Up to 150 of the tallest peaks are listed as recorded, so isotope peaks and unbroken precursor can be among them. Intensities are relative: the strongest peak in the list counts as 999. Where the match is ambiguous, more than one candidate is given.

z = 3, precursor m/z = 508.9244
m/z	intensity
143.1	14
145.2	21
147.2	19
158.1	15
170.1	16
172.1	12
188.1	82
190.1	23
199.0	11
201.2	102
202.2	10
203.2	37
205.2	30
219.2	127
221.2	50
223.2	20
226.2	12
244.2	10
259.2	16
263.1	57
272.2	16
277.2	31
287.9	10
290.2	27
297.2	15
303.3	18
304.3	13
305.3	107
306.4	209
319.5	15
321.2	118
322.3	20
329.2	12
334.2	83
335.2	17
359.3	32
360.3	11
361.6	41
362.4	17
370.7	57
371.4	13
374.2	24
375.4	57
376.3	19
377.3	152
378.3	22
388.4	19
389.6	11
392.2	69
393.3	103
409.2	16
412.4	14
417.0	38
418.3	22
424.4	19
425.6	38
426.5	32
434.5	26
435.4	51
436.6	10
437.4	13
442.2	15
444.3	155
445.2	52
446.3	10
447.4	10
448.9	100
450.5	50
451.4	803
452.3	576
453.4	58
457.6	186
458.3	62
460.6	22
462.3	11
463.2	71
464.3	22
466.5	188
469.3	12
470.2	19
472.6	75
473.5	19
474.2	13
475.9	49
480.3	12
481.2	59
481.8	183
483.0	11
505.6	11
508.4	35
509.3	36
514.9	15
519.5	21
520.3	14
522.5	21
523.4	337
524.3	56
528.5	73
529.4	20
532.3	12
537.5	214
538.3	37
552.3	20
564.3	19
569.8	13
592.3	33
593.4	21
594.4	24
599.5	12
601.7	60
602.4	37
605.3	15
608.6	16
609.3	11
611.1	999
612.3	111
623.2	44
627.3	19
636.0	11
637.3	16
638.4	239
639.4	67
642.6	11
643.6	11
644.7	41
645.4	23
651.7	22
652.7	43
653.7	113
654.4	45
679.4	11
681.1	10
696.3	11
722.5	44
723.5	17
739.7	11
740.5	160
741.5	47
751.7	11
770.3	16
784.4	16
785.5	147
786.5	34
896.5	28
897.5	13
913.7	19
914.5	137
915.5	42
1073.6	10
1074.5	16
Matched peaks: 451.4: y1 +K[iTRAQ8plex]; 306.4: y2++ +C[Carbamidomethyl]; 740.5: y3 +E; 444.3: y4++ +M[Oxidation]; 537.5: y6++ +AD; 523.4: b2 +[iTRAQ8plex]-FA; 638.4: b3 +D; 785.5: b4 +M[Oxidation]; 393.3: b4++; 914.5: b5 +E; 457.6: b5++; 594.4: y2-NH3; 722.5: y3-H2O; 448.9: b5-H2O++; 524.3: b2 13C; 639.4: b3 13C; 723.5: y3-H2O 13C; 741.5: y3 13C; 786.5: b4 13C; 915.5: b5 13C
Match: [iTRAQ8plex]-FADM[Oxidation]EC[Carbamidomethyl]K[iTRAQ8plex]
Confidence in the match: 0.99
Modified residues: an iTRAQ 8-plex tag on the N-terminus, oxidation on M4, carbamidomethylation on C6 and an iTRAQ 8-plex tag on K7
Elemental formula: C51[13C]14H105N15[15N]2O20S2
Calculated mass: 1523.7574 Da
Bond coverage: 6 of 6
From protein: Pre-mRNA-splicing factor SYF1 (Xab2, Q99PK0)
Observed mass: 1523.751 Da
Residues the ladder does not order: none

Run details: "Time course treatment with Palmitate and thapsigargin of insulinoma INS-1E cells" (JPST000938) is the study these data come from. Organism of origin: Rattus rattus. The sample: material: INS-1E insulinoma cells; strain: INS-1E. Peptides were generated by digestion with trypsin. Spectra were recorded on LTQ Orbitrap Velos using CID fragmentation. Fragment masses are of low resolution, good to about 0.5 m/z.